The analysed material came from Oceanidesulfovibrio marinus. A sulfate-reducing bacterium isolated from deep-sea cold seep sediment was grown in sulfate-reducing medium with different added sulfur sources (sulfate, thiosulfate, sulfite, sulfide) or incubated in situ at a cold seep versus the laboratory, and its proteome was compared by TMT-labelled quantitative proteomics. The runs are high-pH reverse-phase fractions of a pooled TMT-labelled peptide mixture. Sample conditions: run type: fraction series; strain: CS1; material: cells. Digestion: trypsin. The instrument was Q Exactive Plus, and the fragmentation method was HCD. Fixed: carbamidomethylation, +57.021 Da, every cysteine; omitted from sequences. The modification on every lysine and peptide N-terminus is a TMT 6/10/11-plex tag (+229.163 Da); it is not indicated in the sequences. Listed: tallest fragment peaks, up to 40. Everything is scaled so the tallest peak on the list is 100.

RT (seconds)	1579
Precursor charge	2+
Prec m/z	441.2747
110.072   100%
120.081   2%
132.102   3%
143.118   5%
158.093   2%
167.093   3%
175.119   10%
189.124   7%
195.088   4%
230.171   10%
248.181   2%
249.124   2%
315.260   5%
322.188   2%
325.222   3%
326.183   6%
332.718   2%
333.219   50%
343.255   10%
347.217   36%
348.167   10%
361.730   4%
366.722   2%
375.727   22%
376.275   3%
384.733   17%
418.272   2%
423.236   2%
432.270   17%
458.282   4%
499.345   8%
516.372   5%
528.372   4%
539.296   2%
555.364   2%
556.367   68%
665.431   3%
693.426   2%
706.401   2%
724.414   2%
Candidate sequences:
1. IVGGHGL | 90%
Backbone bonds with an ion: 5 of 6
Neutral mass: 880.535 Da
Specificity: one end was not made by the enzyme
Stretches of unproven order: V2-G3
Labelled peaks:
mz,ion
110.072,immonium H
132.102,y(1)
167.093,internal GH-CO
189.124,y(2)
195.088,internal GH
230.171,whole tag
315.260,a(1)
326.183,y(3)
343.255,b(1)
347.217,b(5)(2+)
366.722,b(6)-H2O(2+)
375.727,b(6)(2+)
432.270,parent-H2O(2+)
499.345,b(3)
528.372,a(4)
539.296,y(6)
556.367,b(4)
665.431,a(5)
693.426,b(5)